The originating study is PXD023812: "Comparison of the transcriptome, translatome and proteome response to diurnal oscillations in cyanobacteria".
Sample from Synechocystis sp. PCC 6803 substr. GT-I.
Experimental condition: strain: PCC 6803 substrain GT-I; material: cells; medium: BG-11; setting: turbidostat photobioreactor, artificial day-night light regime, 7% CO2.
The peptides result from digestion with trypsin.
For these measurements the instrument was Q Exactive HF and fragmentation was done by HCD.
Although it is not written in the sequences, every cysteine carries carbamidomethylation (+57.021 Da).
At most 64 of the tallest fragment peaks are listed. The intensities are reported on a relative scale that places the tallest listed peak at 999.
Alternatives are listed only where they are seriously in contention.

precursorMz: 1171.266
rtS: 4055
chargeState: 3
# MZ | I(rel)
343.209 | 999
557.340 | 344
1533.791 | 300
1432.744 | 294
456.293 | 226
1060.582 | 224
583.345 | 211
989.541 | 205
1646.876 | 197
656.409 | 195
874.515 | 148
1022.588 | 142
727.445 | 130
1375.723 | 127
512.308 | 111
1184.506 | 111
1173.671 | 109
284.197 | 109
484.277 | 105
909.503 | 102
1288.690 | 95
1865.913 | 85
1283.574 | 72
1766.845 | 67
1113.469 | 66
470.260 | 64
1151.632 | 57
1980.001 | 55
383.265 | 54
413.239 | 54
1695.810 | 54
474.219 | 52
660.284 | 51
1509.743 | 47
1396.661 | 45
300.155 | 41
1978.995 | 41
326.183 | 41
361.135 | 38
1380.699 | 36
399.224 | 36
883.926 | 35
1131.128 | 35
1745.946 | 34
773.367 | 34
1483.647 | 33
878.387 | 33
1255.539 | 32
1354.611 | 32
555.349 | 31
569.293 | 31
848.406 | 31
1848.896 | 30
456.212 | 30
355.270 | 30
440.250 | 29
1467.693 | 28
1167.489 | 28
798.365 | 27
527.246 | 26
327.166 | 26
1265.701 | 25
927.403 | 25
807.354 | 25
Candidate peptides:
* LAVVEAPTQIENDEGEAVITGSDLADFAVTIPAR [confident]
Cleavages seen: 25 of 33
Protein: Beta sliding clamp (dnaN, P72856)
Observed mass: 3510.776 Da
Stretches of unproven order: L1-V3, P7-Q9, N12-D13, G15-E16, P32-R34
Peak identities: 284.197 = b3, 300.155 = internal VEA, 326.183 = y3-NH3, 327.166 = internal PTQ, 343.209 = y3, 355.270 = a4, 361.135 = internal TGSD, 383.265 = b4, 399.224 = internal AVVE, 413.239 = internal EAVI, 440.250 = internal PTQI, 456.293 = y4, 512.308 = b5, 555.349 = a6, 557.340 = y5, 569.293 = internal PTQIE, 583.345 = b6, 656.409 = y6, 727.445 = y7, 874.515 = y8, 909.503 = b9, 989.541 = y9, 1022.588 = b10, 1060.582 = y10, 1151.632 = b11, 1173.671 = y11, 1288.690 = y12, 1375.723 = y13, 1380.699 = b13, 1432.744 = y14, 1509.743 = b14, 1533.791 = y15, 1646.876 = y16, 1695.810 = b16, 1745.946 = y17, 1766.845 = b17, 1848.896 = b18-NH3, 1865.913 = b18, 1978.995 = b19, 1980.001 = b19 iso1